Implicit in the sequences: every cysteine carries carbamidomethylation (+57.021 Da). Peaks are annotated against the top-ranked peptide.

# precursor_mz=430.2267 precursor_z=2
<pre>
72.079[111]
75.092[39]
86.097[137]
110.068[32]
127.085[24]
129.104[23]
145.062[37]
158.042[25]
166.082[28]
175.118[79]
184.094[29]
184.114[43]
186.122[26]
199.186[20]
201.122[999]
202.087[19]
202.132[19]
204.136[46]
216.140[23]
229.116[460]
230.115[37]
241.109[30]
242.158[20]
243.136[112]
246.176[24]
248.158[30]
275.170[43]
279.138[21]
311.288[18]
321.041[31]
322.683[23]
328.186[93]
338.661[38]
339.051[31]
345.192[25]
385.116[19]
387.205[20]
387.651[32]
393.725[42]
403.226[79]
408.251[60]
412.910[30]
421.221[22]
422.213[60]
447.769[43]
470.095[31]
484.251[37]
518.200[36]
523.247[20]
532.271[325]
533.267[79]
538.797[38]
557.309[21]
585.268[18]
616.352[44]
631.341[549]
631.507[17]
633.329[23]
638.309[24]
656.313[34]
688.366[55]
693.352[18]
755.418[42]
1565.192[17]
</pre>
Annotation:
m/z 72.079: V immonium
m/z 86.097: L/I immonium
m/z 186.122: y2-H2O
m/z 201.122: a2
m/z 204.136: y2
m/z 229.116: b2
m/z 275.170: y3
m/z 328.186: b3
m/z 403.226: y4
m/z 421.221: p-H2O++
m/z 532.271: y5
m/z 631.341: y6
m/z 638.309: b6-H2O
m/z 656.313: b6
ID: DLVEQAGK (strong, 90%)
Modifications: none
Formula: C36H62N10O14
Monoisotopic mass: 858.4447 Da
Error: -6.8 ppm
Explained intensity: 64%
Bonds covered: 5 of 7
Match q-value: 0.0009

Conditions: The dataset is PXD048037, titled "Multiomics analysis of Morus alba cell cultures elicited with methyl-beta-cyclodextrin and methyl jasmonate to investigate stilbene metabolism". Organism: Morus alba. The sample: material: suspension culture cells; extract: total protein, phenol extraction, tryptic digest. Peptides were produced with trypsin as the protease. How were the spectra acquired? On 6550 iFunnel Q-TOF LC/MS, using CID.